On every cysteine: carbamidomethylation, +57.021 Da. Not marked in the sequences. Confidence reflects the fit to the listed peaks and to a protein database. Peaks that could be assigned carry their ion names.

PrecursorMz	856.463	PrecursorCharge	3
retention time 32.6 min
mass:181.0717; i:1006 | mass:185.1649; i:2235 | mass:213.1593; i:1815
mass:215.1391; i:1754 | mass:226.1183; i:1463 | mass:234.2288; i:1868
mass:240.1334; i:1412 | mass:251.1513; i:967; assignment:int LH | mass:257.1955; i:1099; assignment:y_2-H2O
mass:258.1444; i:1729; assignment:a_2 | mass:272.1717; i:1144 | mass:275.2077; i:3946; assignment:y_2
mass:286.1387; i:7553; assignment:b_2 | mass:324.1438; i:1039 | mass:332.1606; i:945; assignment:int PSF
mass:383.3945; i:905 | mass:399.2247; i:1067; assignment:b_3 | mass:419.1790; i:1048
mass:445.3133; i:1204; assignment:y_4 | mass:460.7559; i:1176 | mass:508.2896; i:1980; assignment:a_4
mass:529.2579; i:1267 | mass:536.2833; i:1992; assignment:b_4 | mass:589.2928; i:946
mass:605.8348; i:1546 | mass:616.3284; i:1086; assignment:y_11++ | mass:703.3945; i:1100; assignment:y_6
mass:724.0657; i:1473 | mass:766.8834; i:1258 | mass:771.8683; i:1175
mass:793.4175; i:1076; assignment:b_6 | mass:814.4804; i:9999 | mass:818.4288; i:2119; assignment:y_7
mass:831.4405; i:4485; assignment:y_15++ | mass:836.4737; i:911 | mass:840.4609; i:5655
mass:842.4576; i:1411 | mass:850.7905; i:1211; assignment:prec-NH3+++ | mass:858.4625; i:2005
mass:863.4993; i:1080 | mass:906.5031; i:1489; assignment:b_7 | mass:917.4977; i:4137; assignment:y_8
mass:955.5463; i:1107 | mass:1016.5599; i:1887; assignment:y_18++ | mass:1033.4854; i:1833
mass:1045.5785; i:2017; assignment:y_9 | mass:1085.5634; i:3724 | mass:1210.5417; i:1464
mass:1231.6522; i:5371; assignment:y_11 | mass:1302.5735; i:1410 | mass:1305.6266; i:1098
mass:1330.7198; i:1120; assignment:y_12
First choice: [+43.0058]-ELLHKELPSFVGEKVDEEGLKK (confidence 99%)
Monoisotopic mass: 2566.3643 Da | Cleavages seen: 13 of 21 | Species: Homo sapiens

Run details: Species: Homo sapiens. Recorded for this sample: material: lung tissue; clinical group: lung squamous cell carcinoma tumor; method: label-free LC-MS/MS, Q Exactive, basic reversed-phase fractionation; fraction: bRPLC fraction 07. Protease for the digest: trypsin. For these spectra the fragmentation method was HCD.